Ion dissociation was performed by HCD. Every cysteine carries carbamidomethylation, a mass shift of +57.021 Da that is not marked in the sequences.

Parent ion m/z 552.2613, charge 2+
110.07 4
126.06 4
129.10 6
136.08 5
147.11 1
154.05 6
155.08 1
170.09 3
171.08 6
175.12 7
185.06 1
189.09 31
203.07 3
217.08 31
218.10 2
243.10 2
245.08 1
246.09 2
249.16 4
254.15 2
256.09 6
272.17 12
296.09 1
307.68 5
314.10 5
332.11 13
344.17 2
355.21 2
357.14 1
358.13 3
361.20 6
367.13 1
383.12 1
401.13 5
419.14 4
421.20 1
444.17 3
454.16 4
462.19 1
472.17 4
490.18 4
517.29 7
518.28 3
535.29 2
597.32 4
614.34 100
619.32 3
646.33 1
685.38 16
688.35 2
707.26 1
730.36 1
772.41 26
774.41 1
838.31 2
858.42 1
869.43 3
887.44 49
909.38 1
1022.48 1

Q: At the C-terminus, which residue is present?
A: Arginine [R].

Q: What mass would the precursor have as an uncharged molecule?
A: The expression (m/z − 1.00728) × 2 evaluates to 1102.508 Da.

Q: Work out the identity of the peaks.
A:
mz,ion
175.12,y1 +R
361.20,y2 +W
517.29,y4 +GV
614.34,y5 +P
307.68,y5 2+
685.38,y6 +A
772.41,y7 +S
887.44,y8 +D
217.08,b2 +SE
332.11,b3 +D
419.14,b4 +S
490.18,b5 +A
344.17,y2-NH3
597.32,y5-NH3
869.43,y8-H2O
314.10,b3-H2O
401.13,b4-H2O
472.17,b5-H2O
189.09,a2
462.19,a5
155.08,int PG
185.06,int DS-H2O
203.07,int DS
245.08,int ED
254.15,int PGV

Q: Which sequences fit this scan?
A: SEDSAPGVWR
Match probability: 0.99

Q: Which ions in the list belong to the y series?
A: y1, y2, y4, y5, y6, y7 and y8.

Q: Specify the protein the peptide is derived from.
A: E3 ubiquitin-protein ligase pellino homolog 3 (PELI3, Q8N2H9), residues 248 to 257.

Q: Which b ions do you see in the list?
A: b2, b3, b4 and b5.

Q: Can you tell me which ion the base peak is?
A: m/z: 614.34 | Ion: y5 | Description: the last 5 residues (PGVWR), charge 1+